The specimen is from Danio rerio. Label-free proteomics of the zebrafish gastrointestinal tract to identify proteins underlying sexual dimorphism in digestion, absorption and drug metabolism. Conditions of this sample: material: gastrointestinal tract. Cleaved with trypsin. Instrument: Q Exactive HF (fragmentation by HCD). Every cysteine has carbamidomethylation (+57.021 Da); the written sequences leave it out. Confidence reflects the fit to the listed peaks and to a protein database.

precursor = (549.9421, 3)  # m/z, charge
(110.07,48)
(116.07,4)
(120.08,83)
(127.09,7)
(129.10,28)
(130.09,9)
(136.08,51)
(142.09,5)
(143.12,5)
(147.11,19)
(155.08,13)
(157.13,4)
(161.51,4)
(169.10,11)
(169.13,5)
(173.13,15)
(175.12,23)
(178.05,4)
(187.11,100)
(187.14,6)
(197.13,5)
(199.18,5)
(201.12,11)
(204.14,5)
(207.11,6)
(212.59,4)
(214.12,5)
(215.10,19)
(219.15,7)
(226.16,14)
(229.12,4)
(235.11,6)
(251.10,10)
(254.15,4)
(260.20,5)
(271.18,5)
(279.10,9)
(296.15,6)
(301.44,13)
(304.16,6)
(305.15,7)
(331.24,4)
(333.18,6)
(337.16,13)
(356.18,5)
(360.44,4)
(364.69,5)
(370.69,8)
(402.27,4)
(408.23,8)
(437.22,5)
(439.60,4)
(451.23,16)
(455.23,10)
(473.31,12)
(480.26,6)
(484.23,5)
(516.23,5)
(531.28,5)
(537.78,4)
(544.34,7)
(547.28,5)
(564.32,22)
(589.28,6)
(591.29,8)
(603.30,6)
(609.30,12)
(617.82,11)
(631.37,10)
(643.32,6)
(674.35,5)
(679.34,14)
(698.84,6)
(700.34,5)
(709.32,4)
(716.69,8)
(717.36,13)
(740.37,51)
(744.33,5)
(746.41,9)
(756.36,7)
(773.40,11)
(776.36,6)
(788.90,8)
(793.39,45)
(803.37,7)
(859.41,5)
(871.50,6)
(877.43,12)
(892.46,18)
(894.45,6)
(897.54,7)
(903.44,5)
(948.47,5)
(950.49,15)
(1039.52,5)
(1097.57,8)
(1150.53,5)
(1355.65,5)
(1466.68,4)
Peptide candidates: {"DVAQHFGFDSAAAALK": "very strong"}
Monoisotopic mass: 1646.8053 Da
Error: -0.5 ppm
Bonds covered: 12 of 15
Source protein: Ketohexokinase isoform X1 (khk, A0A8M9PE63)
Residues: 239-254
Taxon: Danio rerio
Measured neutral mass: 1646.804 Da
Fragment annotation: immonium H 110.07; immonium F 120.08; y1-H2O 129.10; y1-NH3 130.09; y1 147.11; a2 187.11; internal AAA 214.12; b2 215.10; y2 260.20; y3 331.24; internal AQH 337.16; y4 402.27; y5 473.31; internal AQHF 484.23; y6 544.34; y12-NH3++ 609.30; y12++ 617.82; y7 631.37; y14++ 717.36; y8 746.41; y10 950.49; y11 1097.57